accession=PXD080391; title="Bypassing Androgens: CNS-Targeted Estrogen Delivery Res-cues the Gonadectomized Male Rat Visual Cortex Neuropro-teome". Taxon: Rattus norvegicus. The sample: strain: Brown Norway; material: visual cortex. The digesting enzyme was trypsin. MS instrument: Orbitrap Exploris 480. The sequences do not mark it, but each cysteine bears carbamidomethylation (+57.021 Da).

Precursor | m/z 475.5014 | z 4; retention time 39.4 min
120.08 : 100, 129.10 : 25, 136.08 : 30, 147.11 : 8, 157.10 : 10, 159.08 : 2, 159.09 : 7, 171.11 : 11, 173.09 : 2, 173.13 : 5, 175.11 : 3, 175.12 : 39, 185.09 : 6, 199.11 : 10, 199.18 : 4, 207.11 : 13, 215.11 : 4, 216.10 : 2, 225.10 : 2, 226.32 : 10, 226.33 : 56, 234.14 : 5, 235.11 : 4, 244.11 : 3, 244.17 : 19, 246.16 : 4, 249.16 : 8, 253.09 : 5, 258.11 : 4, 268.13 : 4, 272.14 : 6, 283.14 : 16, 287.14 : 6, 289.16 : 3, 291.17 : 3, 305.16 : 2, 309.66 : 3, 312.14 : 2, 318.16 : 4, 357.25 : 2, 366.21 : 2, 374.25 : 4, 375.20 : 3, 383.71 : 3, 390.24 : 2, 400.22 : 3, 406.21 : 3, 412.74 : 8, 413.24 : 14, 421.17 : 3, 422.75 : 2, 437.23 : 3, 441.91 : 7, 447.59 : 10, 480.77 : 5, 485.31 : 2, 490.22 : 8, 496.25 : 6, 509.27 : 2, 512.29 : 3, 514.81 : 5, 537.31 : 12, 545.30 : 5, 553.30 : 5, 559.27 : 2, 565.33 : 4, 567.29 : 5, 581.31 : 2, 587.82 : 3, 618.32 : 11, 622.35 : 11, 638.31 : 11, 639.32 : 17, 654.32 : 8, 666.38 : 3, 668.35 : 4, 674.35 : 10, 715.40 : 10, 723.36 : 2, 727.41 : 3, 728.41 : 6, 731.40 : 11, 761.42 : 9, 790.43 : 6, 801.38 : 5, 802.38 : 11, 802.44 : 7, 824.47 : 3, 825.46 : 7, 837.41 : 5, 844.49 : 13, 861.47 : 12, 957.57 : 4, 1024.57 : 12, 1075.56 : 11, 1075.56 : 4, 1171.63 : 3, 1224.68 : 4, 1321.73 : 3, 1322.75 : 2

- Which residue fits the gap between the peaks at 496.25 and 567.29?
  The match is alanine (A): gap 71.04, residue mass 71.04.

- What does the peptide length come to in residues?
  Its length is 18 residues.

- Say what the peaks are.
  imm F 120.08
y1 175.12
internal-SAQ 287.14
y2-NH3 305.16
b9++ 480.77
y4 496.25
y5 567.29
b11++ 587.82
y6 654.32
b7 790.43
b8 861.47
b10 1075.56

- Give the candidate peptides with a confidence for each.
  1. RPLHSAQAVDVASASSFR (confidence 0.99)

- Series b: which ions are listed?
  b7, b8, b9, b10 and b11.

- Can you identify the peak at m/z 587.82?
  At m/z 587.82: b11++, corresponding to the first 11 residues (RPLHSAQAVDV), charge 2+.